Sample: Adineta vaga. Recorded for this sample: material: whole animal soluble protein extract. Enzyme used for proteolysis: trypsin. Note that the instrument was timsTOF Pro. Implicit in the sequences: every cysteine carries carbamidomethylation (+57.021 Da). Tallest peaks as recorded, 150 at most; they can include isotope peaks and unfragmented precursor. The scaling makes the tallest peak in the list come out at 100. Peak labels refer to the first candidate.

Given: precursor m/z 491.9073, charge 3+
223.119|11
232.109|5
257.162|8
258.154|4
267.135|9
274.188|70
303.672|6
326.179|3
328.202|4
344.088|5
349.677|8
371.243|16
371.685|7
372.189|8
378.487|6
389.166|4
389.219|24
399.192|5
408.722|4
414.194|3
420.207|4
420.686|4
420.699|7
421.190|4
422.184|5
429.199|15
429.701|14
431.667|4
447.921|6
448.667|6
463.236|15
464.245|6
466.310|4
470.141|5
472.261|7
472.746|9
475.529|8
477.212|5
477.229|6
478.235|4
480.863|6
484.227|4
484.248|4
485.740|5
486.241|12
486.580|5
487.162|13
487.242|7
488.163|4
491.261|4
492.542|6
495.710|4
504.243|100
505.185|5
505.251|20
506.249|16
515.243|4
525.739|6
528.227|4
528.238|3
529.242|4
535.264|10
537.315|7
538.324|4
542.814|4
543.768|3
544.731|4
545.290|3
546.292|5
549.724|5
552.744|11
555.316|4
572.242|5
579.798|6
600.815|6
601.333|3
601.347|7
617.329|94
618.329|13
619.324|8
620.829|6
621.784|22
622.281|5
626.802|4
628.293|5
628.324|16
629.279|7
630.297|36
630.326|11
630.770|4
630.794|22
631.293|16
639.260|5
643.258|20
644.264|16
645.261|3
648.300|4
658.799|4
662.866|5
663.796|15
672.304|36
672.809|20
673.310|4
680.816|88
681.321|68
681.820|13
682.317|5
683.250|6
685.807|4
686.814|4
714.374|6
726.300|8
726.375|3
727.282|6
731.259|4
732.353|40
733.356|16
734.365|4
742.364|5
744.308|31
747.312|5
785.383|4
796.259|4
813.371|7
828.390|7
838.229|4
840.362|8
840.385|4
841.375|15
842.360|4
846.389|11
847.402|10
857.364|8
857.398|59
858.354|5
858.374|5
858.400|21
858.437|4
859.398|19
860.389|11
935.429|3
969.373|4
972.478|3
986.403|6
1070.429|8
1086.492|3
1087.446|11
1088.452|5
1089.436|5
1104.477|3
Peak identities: y2 +VR at 274.188; y3 +D at 389.219; y4 +D at 504.243; y5 +L at 617.329; y6 +D at 732.353; y7 +N at 846.389; y10++ +RPC at 630.297; y11++ +T at 680.816; b3 +LTR at 371.243; b5 +PC at 628.324; b6 +N at 742.364; b6++ at 371.685; b7 +D at 857.398; b7++ at 429.199; b8++ +L at 485.740; y2-NH3 at 257.162; y3-NH3 at 372.189; y7-H2O at 828.390; y10-NH3++ at 621.784; y11-NH3++ at 672.304; b7-NH3 at 840.362; b7-NH3++ at 420.686; b8-NH3++ at 477.229; a6 at 714.374; precursor-NH3+++ at 486.241; int TR at 258.154; int RPC at 414.194; int PCND at 487.162; int TRPC at 515.243; int RPCN at 528.238; b7-NH3++ 13C at 421.190; b7++ 13C at 429.701; precursor-NH3+++ 13C at 486.580; int PCND 13C at 488.163; y4 13C at 505.251; y5 13C at 618.329; y10-NH3++ 13C at 622.281; y10++ 13C at 630.794; y10++ 13C2 at 631.293; y11-NH3++ 13C at 672.809; y11-NH3++ 13C2 at 673.310; y11++ 13C at 681.321; y11++ 13C2 at 681.820; y11++ 13C3 at 682.317; y6 13C at 733.356; y6 13C2 at 734.365; b7 13C at 858.400; b7 13C2 at 859.398
Best match: LTRPCNDLDDVR - 99%
Modified residues: only the fixed ones; Formula: C59H100N20O22S; Theoretical neutral mass: 1472.7042 Da; Precursor error: -2.8 ppm; Intensity explained: 61%; Bonds covered: 9 of 11; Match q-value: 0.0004